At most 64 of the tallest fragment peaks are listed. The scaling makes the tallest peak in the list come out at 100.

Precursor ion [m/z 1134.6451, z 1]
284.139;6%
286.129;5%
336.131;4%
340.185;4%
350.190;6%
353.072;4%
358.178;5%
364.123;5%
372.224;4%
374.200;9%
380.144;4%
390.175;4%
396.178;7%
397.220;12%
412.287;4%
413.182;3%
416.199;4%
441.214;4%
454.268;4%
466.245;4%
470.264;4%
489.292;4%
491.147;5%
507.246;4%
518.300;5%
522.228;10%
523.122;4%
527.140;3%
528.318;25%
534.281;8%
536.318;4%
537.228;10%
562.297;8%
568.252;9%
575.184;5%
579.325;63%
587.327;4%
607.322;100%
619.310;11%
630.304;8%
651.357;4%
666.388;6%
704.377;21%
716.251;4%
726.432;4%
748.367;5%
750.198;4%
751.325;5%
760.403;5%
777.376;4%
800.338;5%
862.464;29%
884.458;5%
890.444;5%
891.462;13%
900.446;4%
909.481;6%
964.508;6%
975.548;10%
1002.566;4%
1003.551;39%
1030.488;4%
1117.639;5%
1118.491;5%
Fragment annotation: 528.318 -> y4; 470.264 -> b4; 607.322 -> b5; 704.377 -> b6; 890.444 -> b7; 1003.551 -> b8; 579.325 -> a5; 862.464 -> a7; 975.548 -> a8; 397.220 -> internal PWL; 534.281 -> internal HPWL
ID: LLQDHPWLL
Estimated probability: 99%
Formula: C55H83N13O13 | Calculated monoisotopic mass: 1133.6233 Da | Error: +12.8 ppm | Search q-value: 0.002 | Protein match: ATP-citrate synthase (ACLY, P53396) | Observed mass: 1133.638 Da | Order not shown by the fragments: L1-D4

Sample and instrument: Species of origin: Homo sapiens. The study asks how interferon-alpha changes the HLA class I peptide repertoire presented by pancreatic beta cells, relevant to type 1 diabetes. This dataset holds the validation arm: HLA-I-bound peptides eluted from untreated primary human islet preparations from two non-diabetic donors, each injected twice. Recorded for this sample: material: pancreatic islets; clinical group: non-diabetic donor; treatment: none (untreated); extract: HLA class I-bound peptides (W6/32 immunoprecipitation). Enzyme: none (no digestion step). Tandem mass spectra were obtained on timsTOF SCP.